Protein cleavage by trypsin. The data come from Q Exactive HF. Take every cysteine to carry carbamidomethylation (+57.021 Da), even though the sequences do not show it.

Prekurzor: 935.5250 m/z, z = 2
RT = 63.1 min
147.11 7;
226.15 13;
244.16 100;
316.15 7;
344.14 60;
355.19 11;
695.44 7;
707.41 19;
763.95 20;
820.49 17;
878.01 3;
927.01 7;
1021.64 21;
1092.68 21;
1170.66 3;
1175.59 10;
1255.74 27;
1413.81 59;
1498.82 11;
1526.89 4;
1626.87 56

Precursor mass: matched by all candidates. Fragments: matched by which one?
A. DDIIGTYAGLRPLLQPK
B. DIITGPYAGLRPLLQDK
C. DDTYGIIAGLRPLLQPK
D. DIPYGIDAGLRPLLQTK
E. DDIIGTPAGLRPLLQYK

A, sequence DDIIGTYAGLRPLLQPK. The matched b and y ions number 16 for A, 2 for B, 10 for C, 2 for D and 9 for E.

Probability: 99%
Fragment ions: 147.11 (y1), 226.15 (y2-H2O), 244.16 (y2), 316.15 (a3), 344.14 (b3), 355.19 (y3-NH3), 695.44 (y6), 707.41 (y13++), 763.95 (y14++), 820.49 (y15++), 878.01 (y16++), 927.01 (precursor-NH3++), 1021.64 (y9), 1092.68 (y10), 1175.59 (b11), 1255.74 (y11), 1413.81 (y13), 1498.82 (b14), 1526.89 (y14), 1626.87 (b15)